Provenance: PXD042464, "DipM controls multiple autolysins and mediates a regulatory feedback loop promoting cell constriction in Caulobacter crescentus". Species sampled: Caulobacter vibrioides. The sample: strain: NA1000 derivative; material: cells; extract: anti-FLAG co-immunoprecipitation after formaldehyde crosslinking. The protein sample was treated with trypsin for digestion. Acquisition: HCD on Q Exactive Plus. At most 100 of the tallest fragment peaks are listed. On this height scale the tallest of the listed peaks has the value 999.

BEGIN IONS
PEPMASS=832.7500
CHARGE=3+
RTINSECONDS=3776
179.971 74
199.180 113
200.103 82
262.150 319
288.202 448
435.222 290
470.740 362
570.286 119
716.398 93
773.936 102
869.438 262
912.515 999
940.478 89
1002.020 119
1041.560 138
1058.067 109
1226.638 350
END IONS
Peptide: TPEQALSAAAQAMGQEPVIEADLR (prob. 0.90)
Modified residues: none
Chemical formula: C105H174N30O38S
Theoretical neutral mass: 2495.2326 Da
Protein: DUF2125 domain-containing protein (CCNA_02304, A0A0H3CBR5)
Position in protein: 298-321
Measured neutral mass: 2495.228 Da
Residues whose order the peaks leave open: T1-A9, Q11-M13, G14-Q15, P17-V18, I19-D22, L23-R24
Fragment assignments:
200.103  internal QA
288.202  y2+
716.398  y6+
869.438  b9+
912.515  y8+
940.478  b10+
1041.560  y9+
1226.638  y11+